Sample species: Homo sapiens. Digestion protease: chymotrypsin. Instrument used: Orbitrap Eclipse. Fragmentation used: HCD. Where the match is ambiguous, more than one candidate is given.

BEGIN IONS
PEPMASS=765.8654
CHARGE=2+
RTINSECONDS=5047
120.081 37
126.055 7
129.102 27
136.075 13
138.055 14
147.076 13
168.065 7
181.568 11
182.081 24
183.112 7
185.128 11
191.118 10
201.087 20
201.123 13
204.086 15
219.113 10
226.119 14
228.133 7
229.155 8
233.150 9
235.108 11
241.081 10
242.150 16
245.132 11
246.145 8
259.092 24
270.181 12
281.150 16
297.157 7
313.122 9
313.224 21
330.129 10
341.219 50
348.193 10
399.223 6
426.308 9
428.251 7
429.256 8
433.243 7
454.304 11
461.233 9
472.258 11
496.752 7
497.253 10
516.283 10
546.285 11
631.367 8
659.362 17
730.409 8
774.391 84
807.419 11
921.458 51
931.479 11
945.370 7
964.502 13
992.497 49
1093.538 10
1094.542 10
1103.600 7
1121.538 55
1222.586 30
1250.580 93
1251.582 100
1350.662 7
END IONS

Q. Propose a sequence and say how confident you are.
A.
1. RFQNIDFAEEVY, probability 99%

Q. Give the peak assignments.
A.
  120.08 imm. F
  136.08 imm. Y
  182.08 y_1
  281.15 y_2
  330.13 internal AEE
  461.23 b_7 2+
  496.75 b_8 2+
  631.37 a_5
  659.36 b_5
  774.39 b_6
  921.46 b_7
  964.50 a_8
  992.50 b_8
  1093.54 a_9
  1094.54 a_9 isotope
  1121.54 b_9
  1222.59 a_10
  1250.58 b_10
  1251.58 b_10 isotope

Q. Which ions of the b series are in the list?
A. b5, b6, b7, b8, b9 and b10.

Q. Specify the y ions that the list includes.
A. y1 and y2.

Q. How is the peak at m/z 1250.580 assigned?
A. The peak at m/z 1250.580 is assigned to b_10, which represents the first 10 residues (RFQNIDFAEE), charge 1+.